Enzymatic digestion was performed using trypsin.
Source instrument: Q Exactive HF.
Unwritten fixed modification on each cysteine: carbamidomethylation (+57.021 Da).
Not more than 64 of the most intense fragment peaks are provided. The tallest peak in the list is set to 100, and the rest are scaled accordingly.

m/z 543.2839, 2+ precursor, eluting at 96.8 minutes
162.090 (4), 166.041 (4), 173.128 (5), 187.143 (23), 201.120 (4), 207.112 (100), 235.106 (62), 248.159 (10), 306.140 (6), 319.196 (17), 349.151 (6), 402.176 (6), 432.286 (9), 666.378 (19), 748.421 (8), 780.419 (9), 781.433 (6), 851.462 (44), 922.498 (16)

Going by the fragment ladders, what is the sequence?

Given a precursor m/z of 543.2839 and a charge of 2+, the neutral mass equals 1084.553 Da.

From a start of water plus a proton (19.018), the y ions read from the C-terminal end:
y2 248.159: +229.141 = a mass that would fit K + T
y3 319.196: +71.037 = A
y4 432.286: +113.090 = L/I
y6 666.378: +234.092 = a mass that would fit A + Y, or F + S, or H + P
y7 780.419: +114.041 = N
y8 851.462: +71.043 = A
y9 922.498: +71.036 = A
Intact peptide (MH+) less the final y ion: 163.06 = Y

b ladder, read from the N-terminal end, beginning with a proton (1.007):
b2 235.106: +234.099 = a mass that would fit A + Y, or F + S, or H + P
b3 306.140: +71.034 = A

These steps get as far as YAAN[234.092]LA[229.141], leaving the gaps open. I and L are not distinguished.

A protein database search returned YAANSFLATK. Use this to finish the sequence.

Gap 234.092 -> SF (234.100)
Gap 229.141 -> TK (229.143)
Peptide mass: 1084.555 Da (calculated).

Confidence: near certain, 99%
Ion assignments:
207.112 a2
235.106 b2
248.159 y2
306.140 b3
319.196 y3
349.151 int. NSF
402.176 b4-H2O
432.286 y4
666.378 y6
780.419 y7
851.462 y8
922.498 y9